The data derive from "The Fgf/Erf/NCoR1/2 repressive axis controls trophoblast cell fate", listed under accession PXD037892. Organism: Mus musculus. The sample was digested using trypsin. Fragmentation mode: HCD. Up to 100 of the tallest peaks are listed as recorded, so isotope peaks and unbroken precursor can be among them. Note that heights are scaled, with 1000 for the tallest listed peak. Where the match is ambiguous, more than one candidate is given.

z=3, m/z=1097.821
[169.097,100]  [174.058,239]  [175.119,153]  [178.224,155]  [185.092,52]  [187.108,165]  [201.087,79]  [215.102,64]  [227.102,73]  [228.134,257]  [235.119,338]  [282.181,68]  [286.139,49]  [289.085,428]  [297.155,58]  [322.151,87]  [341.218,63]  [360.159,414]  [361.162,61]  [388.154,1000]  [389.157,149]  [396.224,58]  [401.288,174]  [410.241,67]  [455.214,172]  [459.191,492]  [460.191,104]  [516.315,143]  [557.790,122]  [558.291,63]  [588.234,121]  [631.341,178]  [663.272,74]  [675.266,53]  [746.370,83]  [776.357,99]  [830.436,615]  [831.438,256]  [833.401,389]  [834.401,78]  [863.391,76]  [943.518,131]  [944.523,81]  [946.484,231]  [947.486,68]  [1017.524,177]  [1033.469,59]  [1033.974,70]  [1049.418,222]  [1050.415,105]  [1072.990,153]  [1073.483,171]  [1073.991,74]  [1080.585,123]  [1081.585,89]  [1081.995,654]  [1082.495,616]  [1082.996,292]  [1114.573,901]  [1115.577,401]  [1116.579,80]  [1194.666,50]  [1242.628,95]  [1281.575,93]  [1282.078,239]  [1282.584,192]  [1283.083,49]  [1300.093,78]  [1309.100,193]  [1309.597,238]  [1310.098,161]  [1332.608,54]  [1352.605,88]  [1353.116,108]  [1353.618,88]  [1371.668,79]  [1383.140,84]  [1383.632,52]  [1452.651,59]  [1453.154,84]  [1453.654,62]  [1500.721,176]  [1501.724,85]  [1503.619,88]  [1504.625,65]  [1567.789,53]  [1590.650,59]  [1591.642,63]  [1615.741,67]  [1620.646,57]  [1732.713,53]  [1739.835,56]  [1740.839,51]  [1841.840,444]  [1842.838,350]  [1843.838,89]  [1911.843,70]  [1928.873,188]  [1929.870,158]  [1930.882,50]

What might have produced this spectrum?
[Acetyl]-MDVAESPELDPHSPEDEEQPALSDDDILR (99%)

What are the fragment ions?
169.097,PA internal
174.058,b1
175.119,y1
185.092,SP internal
187.108,DV-CO internal
201.087,AE internal
215.102,DV internal
227.102,PE internal
235.119,PH internal
282.181,PAL internal
286.139,DVA internal
289.085,b2
297.155,QPA internal
322.151,PHS internal
360.159,a3
361.162,a3+i
388.154,b3
389.157,b3+i
401.288,y3
410.241,QPAL internal
455.214,PELD internal
459.191,b4
460.191,b4+i
516.315,y4
557.790,y10^2
558.291,y10^2+i
588.234,b5
631.341,y5
663.272,PHSPED internal
675.266,b6
746.370,y6
833.401,y7
834.401,y7+i
946.484,y8
947.486,y8+i
1017.524,y9
1033.469,y18^2
1033.974,y18^2+i
1072.990,y19-H2O^2
1073.483,y19-H2O^2+i
1073.991,y19-H2O^2+2i
1081.995,y19^2
1082.495,y19^2+i
1082.996,y19^2+2i
1114.573,y10
1115.577,y10+i
1116.579,y10+2i
1242.628,y11
1300.093,y23-H2O^2
1309.100,y23^2
1309.597,y23^2+i
1310.098,y23^2+2i
1352.605,y24^2
1353.116,y24^2+i
1353.618,y24^2+2i
1371.668,y12
1452.651,y26^2
1453.154,y26^2+i
1453.654,y26^2+2i
1500.721,y13
1501.724,y13+i
1615.741,y14
1841.840,y16
1842.838,y16+i
1843.838,y16+2i
1911.843,y17-NH3
1928.873,y17
1929.870,y17+i
1930.882,y17+2i
Likely co-fragmented peptide: LNLSVTTPYNADFDGDEMNLHLPQSLETR/3 at m/z 1097.53, with b2 228.134, b3 341.218, y7 830.436, y8 943.518, y9 1080.585, y13 1567.789, y15 1739.835